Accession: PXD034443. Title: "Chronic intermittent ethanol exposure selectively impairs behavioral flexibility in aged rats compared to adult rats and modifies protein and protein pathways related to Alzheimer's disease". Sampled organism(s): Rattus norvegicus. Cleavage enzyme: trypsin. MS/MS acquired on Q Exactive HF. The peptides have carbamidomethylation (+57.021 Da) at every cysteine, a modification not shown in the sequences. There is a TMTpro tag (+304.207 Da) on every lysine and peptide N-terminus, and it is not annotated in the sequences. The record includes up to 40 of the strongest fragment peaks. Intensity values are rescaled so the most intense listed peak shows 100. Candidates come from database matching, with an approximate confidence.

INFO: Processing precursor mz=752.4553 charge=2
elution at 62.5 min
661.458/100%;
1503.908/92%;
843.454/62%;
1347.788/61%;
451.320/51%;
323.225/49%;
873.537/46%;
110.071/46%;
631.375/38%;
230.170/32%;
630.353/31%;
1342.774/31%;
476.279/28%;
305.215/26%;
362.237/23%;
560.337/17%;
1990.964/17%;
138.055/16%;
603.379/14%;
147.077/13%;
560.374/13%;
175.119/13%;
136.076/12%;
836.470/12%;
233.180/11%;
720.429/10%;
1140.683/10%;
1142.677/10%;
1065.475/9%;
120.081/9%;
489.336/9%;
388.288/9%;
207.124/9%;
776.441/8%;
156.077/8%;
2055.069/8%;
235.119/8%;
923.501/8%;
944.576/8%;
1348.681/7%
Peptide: GPTAPDPLK
Reliability: almost certain
Modified residues: only the fixed ones | Chemical formula: C56[13C]14H116N12[15N]4O19 | Calculated mass: 1502.8954 Da | Cleavages seen: 5 of 8 | Protein match: Microtubule-associated protein 6 (Map6, Q63560) | Taxon: Rattus norvegicus | Measured neutral mass: 1502.896 Da | Peptide ends: one end was not made by the enzyme | Stretches of unproven order: P2-T3, P5-D6, P7-L8
Labelled peaks: intact tag 305.215, b1+ 362.237, y1+ 451.320, b3+ 560.337, a4+ 603.379, b4+ 631.375, y3+ 661.458, b6+ 843.454, y5+ 873.537, y6+ 944.576, y8+ 1142.677, p+ 1503.908